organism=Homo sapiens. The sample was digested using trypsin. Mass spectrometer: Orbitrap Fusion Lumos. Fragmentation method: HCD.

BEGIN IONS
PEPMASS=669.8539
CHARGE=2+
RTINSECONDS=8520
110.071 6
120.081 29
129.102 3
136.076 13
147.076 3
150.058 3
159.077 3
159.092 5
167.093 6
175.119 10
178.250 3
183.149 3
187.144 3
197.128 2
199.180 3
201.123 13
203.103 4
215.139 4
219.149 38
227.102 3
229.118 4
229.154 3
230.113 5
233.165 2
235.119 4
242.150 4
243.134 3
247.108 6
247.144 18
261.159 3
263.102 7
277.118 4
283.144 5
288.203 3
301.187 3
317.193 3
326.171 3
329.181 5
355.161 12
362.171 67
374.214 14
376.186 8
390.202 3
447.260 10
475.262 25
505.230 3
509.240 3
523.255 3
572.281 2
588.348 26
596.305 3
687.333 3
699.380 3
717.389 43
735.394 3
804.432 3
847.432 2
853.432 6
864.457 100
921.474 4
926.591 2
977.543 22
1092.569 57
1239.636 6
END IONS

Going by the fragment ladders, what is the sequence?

The neutral mass calculated from the precursor m/z 669.8539 and charge 2+ is 1337.693 Da.

The y series goes from the C-terminus, and its starting value is water plus a proton (19.018):
y1 175.119: +156.101 = R
y3 317.193: +142.074 = possibly A + A
y4 374.214: +57.021 = G
y6 588.348: +214.134 = a gap that fits L/I + T (order open)
y7 717.389: +129.041 = E
y9 977.543: +260.154 = a gap that fits F + L/I (order open)
y10 1092.569: +115.026 = D
y11 1239.636: +147.067 = F
Mass difference, last y ion to MH+: 99.06 = V

With a proton (1.007) as the starting point, the b ladder from the N-terminus reads:
b2 247.144: +246.137 = a gap that fits F + V (order open)
b3 362.171: +115.027 = D
b 864.457: +502.286 = residues not identified by this step

From b 864.457, y 588.348 and the neutral mass: 113.10 = L/I
From b 864.457, y 374.214 and the neutral mass: 101.04 = T

From these steps alone: VFD<gap 260.154>ELTG<gap 142.074>R. Each L may be isoleucine.

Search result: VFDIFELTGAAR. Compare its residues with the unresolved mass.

IF weighs 260.152, for the gap of 260.154.
AA weighs 142.074, for the gap of 142.074.
Peptide mass: 1337.698 Da (calculated).

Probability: 0.99
Identified fragments: 120.081 is immonium F; 159.077 is internal-TG; 175.119 is y1; 187.144 is internal-LT-28; 197.128 is internal-LT-18; 201.123 is internal-DI-28; 215.139 is internal-LT; 219.149 is a2; 229.118 is internal-DI; 230.113 is internal-TGA; 233.165 is internal-IF-28; 243.134 is internal-EL; 247.144 is b2; 261.159 is internal-IF; 263.102 is internal-FD; 277.118 is internal-FE; 317.193 is y3; 362.171 is b3; 374.214 is y4; 376.186 is internal-FDI; 390.202 is internal-IFE; 505.230 is internal-DIFE; 523.255 is internal-FDIF; 588.348 is y6; 699.380 is y7-18; 717.389 is y7; 847.432 is y8-17; 864.457 is b7; 977.543 is y9; 1092.569 is y10; 1239.636 is y11